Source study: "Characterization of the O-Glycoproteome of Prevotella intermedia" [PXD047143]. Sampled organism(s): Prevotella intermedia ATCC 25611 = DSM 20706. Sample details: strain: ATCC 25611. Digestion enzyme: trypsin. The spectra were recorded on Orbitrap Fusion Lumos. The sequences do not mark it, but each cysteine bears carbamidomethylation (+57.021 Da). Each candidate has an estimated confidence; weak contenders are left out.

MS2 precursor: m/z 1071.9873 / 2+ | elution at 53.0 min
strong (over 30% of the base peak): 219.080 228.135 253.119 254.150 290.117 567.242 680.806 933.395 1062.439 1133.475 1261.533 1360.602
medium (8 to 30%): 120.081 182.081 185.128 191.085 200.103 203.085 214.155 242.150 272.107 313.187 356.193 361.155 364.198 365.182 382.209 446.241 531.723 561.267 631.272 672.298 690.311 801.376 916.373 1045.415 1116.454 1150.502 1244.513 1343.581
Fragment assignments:
- 182.08: y1+
- 253.12: y2+
- 185.13: b2+
- 446.24: b4+
- 561.27: b5+
- 690.31: b6+
- 933.40: b8+
- 1062.44: b9+
- 1133.48: b10+
- 1261.53: b11+
- 1360.60: b12+
- 672.30: b6-H2O+
- 916.37: b8-NH3+
- 1045.42: b9-NH3+
- 1116.45: b10-NH3+
- 1244.51: b11-NH3+
- 1343.58: b12-NH3+
- 191.09: SM-CO internal
- 200.10: AQ internal
- 203.09: MA internal
- 214.16: QL-CO internal
- 219.08: SM internal
- 228.14: QV internal
- 242.15: QL internal
- 272.11: ASM-H2O internal
- 290.12: ASM internal
- 313.19: QLA internal
- 356.19: QVQ internal
- 361.16: ASMA internal
- 120.08: Imm-F
Putative IDs:
* LAFNDENEEAQVQLASMAY (prob. 99%)
Modifications: none; Chemical formula: C92H139N23O34S; Backbone bonds with an ion: 11 of 18; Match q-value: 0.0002; Precursor neutral mass: 2141.960 Da; Termini: one end was not made by the enzyme; Order not fixed by the main ion series: L1-A2, F3-N4, N7-E8, Q13-M17